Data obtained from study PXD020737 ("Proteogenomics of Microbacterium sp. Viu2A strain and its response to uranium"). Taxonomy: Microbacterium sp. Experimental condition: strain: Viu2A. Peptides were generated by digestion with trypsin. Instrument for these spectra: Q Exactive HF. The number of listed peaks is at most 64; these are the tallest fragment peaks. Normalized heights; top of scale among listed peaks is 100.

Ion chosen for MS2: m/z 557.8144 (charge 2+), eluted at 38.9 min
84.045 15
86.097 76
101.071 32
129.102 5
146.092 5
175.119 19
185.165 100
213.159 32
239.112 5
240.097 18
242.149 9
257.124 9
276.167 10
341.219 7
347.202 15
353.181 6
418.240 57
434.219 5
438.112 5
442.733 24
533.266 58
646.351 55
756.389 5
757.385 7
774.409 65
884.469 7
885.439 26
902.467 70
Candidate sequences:
  VIQQLDAATR - very strong
Mods: none
Calculated monoisotopic mass: 1113.6142 Da
Cleavages seen: 8 of 9
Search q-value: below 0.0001
Stretches of unproven order: V1-I2
Peak labels:
84.045 15 immonium Q-17
86.097 76 immonium L/I
101.071 32 immonium Q
129.102 5 ?
146.092 5 ?
175.119 19 y1
185.165 100 a2
213.159 32 b2
239.112 5 ?
240.097 18 ?
242.149 9 internal IQ
257.124 9 internal QQ
276.167 10 y2
341.219 7 b3
347.202 15 y3
353.181 6 ?
418.240 57 y4
434.219 5 ?
438.112 5 ?
442.733 24 y8-18^2
533.266 58 y5
646.351 55 y6
756.389 5 ?
757.385 7 y7-17
774.409 65 y7
884.469 7 ?
885.439 26 y8-17
902.467 70 y8